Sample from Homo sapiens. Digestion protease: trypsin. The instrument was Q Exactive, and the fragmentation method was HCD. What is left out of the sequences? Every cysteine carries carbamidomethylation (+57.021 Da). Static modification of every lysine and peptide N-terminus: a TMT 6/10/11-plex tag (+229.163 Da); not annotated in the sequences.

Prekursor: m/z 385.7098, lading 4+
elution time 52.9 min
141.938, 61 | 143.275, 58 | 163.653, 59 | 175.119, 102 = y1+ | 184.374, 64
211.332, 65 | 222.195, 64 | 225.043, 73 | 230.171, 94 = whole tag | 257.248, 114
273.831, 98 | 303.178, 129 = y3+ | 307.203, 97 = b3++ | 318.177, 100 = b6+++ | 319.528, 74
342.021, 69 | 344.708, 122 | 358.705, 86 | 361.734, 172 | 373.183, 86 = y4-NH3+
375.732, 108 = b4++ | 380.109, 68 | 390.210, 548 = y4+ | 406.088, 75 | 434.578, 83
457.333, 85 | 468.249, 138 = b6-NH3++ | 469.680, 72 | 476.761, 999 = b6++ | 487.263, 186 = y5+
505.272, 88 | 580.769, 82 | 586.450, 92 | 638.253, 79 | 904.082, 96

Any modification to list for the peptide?
No, none to report.

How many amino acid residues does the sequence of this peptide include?
It contains 12 residues.

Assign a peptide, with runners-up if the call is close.
RVQHSDTPSGAR
Match probability: 99%
Alternative assignments: none

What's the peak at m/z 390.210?
The ion y4+ gives the peak at m/z 390.210; it corresponds to the last 4 residues (SGAR), charge 1+.

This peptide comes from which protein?
Anoctamin-1 (ANO1, Q5XXA6), residues 82 to 93.

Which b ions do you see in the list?
b3, b4 and b6.